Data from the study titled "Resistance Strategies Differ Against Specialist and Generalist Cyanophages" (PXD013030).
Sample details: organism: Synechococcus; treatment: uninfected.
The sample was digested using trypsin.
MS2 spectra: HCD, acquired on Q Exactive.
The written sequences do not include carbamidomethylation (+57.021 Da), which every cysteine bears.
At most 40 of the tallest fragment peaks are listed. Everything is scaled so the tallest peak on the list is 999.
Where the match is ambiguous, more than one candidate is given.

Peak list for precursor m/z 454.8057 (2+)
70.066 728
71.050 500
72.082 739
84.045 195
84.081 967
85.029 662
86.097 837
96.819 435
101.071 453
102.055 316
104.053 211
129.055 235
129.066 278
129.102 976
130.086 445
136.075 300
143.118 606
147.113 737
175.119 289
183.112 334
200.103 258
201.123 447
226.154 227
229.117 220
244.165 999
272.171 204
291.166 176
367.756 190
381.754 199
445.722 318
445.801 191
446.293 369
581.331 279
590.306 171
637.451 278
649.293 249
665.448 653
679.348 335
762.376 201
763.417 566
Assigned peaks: y1 (147.113), y2 (244.165), b6 (665.448), b7^2+ (381.754), y1-18 (129.102), y1-17 (130.086), y2-18 (226.154), a6 (637.451), p-18^2+ (445.801), p-17^2+ (446.293), immonium P (70.066), immonium K-17 (84.081), immonium L/I (86.097)
Match: KLRPGLPK (prob. 90%)
Modifications: none; Precursor error: +0.1 ppm; Intensity explained: 45%; Bonds covered: 2 of 7; Observed mass: 907.597 Da; Residues the ladder does not order: K1-L6